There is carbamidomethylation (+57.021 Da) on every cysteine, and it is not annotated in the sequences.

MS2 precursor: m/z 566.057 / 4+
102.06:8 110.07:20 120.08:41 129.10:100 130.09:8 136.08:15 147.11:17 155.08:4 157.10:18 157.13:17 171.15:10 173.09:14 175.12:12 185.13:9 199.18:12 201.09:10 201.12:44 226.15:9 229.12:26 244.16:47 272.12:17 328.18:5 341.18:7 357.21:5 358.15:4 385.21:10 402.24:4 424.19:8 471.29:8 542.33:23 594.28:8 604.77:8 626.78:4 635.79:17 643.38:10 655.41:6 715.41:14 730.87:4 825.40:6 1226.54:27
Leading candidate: GVDIVVGYHHPDLGFLAINPK (highly likely, 90%)
Molecular formula: C106H161N27O28 | Theoretical neutral mass: 2260.2004 Da | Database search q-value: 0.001
Peak labels:
- a_2, 129.10
- y_2, 244.16
- int DI-CO, 201.12
- immonium F, 120.08
- int DI, 229.12
- y_5, 542.33
- immonium H, 110.07
- b_2, 157.10
- b_3, 272.12
- int LA-CO, 157.13
- y_1, 147.11
- immonium Y, 136.08
- b_4, 385.21
- int LA, 185.13
- y_2-H2O, 226.15
- y_1-NH3, 130.09
- y_4, 471.29
- y_3-NH3, 341.18
- y_6, 655.41
- a_4, 357.21
- int VDI, 328.18
- int GYH, 358.15

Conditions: Sample details: material: cell pellet. Digest: trypsin. Instrument: Q Exactive.